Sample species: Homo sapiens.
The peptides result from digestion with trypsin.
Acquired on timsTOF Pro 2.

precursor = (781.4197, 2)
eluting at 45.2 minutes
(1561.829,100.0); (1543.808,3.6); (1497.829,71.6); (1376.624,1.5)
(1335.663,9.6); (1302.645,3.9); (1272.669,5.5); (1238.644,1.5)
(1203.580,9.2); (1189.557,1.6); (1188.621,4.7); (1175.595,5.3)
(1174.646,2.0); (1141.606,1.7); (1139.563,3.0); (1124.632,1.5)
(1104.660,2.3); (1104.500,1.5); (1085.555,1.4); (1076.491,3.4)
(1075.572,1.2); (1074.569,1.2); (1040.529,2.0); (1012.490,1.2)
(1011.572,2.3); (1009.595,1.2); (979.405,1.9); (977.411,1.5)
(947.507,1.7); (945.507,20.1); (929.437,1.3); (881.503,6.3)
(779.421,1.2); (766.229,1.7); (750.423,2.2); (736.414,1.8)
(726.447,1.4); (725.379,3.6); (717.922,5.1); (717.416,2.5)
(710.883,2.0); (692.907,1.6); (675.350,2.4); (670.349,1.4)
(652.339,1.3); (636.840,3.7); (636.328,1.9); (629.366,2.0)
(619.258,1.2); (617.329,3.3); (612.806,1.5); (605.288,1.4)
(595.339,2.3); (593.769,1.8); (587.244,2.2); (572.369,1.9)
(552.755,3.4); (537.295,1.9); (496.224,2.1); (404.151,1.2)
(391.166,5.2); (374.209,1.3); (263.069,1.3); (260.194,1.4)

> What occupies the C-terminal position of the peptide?
K (lysine).

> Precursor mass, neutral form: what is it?
In daltons, 1560.825, from (m/z − 1.00728) × 2.

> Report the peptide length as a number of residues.
Peptide length = 13 residues.

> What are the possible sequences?
ILM[Oxidation]DKPEM[Oxidation]NVVLK
Confidence: 99%
Lower-ranked matches: none found

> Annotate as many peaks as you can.
260.194	y2
374.209	b3
537.295	y9(2+)
552.755	b9(2+)
572.369	y5
593.769	b10-17(2+)
617.329	b5
779.421	b7-64
881.503	y8-64
945.507	y8
1009.595	y9-64
1104.500	b9
1124.632	y10-64
1139.563	b10-64
1188.621	y10
1203.580	b10
1238.644	b11-64
1302.645	b11
1335.663	y11
1561.829	p

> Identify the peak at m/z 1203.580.
The peak at m/z 1203.580 comes from b10, that is, the first 10 residues (ILMDKPEMNV), charge 1+.

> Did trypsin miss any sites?
The peptide contains none.